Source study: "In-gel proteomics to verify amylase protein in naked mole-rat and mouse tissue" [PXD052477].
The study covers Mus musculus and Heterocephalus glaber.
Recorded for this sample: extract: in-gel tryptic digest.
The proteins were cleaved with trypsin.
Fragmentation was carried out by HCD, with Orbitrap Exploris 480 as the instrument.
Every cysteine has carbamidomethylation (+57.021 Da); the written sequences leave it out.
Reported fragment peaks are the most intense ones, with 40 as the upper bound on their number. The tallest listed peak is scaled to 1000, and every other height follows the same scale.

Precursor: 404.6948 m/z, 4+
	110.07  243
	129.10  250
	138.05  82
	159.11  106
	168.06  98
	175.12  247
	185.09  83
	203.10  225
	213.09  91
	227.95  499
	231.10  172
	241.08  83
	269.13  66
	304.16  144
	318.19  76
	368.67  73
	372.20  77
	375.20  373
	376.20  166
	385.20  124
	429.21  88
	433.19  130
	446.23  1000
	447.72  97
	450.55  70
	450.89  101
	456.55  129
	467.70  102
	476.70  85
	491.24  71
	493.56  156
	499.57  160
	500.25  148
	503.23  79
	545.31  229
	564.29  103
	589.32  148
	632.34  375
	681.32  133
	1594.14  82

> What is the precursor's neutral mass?
That works out to 1614.750 Da: (m/z − 1.00728) × 4.

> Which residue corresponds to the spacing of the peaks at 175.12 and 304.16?
Gap: 129.04 | Match: glutamate (E) | Residue mass: 129.04

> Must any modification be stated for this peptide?
No modifications to list.

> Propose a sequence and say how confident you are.
1) TEEEKTEHSVAAER (0.99)

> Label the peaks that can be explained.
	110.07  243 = imm(H)
	129.10  250 = n/a
	138.05  82 = n/a
	159.11  106 = n/a
	168.06  98 = n/a
	175.12  247 = y1
	185.09  83 = n/a
	203.10  225 = a2
	213.09  91 = b2-H2O
	227.95  499 = n/a
	231.10  172 = b2
	241.08  83 = n/a
	269.13  66 = n/a
	304.16  144 = y2
	318.19  76 = n/a
	368.67  73 = n/a
	372.20  77 = n/a
	375.20  373 = y3
	376.20  166 = y7-H2O²⁺
	385.20  124 = y7²⁺
	429.21  88 = y4-NH3
	433.19  130 = n/a
	446.23  1000 = y4
	447.72  97 = n/a
	450.55  70 = n/a
	450.89  101 = n/a
	456.55  129 = n/a
	467.70  102 = n/a
	476.70  85 = n/a
	491.24  71 = y9-H2O²⁺
	493.56  156 = n/a
	499.57  160 = n/a
	500.25  148 = y9²⁺
	503.23  79 = n/a
	545.31  229 = y5
	564.29  103 = y10²⁺
	589.32  148 = n/a
	632.34  375 = y6
	681.32  133 = n/a
	1594.14  82 = n/a

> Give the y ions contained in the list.
y1, y2, y3, y4, y5, y6, y7, y9 and y10.